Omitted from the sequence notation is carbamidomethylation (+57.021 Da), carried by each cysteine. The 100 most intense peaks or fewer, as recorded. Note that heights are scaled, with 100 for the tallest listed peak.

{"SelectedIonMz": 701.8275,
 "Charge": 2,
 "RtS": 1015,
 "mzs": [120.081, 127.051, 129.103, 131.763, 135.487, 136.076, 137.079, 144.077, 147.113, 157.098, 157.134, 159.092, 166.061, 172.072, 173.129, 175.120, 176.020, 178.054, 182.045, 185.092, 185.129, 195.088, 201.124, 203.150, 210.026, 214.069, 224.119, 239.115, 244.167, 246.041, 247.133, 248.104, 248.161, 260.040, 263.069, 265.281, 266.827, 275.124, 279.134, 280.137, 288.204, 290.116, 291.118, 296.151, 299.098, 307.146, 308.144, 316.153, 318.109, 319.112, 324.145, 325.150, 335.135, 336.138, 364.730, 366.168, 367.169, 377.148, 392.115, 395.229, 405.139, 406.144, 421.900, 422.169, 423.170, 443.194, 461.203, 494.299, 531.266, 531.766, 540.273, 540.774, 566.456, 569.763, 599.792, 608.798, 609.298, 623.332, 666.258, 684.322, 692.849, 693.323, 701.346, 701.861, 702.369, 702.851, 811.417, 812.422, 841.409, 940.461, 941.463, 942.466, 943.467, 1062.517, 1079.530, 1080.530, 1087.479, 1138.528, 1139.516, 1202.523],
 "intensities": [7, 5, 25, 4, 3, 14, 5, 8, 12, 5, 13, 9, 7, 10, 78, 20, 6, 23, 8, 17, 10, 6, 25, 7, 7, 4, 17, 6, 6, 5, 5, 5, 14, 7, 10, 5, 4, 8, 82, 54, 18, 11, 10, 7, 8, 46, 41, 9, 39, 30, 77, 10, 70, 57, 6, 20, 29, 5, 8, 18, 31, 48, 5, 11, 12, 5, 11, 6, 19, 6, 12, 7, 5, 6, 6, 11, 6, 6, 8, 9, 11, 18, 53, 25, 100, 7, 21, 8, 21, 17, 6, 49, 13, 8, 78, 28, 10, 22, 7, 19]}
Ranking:
- TVDM(+15.99)ESTEVFTK (confident)
Modifications: oxidation on M4; Formula: C59H95N13O24S; Precursor error: +5.0 ppm; Intensity explained: 18%; Bond coverage: 9 of 11; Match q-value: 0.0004; Protein match: Alpha-S2-casein (CSN1S2, P02663); Order not shown by the fragments: T1-V2, S6-T7
Ions assigned:
120.08,immonium F
129.10,y1-H2O
147.11,y1
173.13,a2
201.12,b2
248.16,y2
316.15,b3
395.23,y3
494.30,y4
623.33,y5
693.32,precursor-NH3^2
811.42,y7
812.42,y7 isotope
940.46,y8
941.46,y8 isotope
1087.48,y9
1138.53,y10-CH4SO
1202.52,y10

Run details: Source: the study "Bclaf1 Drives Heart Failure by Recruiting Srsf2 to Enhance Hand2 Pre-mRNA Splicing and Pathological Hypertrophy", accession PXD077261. The origin of the sample is Mus musculus. Conditions of this sample: extract: gel band, in-gel tryptic digest. The protease used was trypsin. The instrument was Q Exactive, and the fragmentation method was HCD.